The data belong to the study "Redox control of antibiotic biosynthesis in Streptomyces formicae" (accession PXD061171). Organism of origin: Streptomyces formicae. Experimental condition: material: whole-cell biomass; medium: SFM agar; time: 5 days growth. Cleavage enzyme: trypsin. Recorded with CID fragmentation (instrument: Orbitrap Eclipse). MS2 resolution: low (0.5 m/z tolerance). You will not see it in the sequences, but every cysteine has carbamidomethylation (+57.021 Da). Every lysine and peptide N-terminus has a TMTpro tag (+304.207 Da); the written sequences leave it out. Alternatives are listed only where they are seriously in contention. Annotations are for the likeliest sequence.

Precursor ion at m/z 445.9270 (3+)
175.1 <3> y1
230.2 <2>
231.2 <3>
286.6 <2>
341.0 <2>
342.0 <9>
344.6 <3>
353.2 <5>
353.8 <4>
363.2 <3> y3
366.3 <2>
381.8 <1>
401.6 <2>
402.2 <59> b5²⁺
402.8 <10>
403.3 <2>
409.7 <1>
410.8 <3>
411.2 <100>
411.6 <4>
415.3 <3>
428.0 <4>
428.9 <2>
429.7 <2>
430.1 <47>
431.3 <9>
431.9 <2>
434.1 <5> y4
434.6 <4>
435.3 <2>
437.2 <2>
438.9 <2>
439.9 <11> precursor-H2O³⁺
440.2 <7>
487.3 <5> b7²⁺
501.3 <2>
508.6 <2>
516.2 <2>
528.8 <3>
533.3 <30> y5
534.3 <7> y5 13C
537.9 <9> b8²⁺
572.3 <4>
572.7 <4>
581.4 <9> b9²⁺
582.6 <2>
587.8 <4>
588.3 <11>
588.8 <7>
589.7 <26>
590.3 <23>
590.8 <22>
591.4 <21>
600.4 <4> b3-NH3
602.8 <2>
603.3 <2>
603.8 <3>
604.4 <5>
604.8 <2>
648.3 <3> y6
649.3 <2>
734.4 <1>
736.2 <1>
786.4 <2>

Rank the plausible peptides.
RGVADVATSR, probability 99%

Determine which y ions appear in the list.
y1, y3, y4, y5 and y6.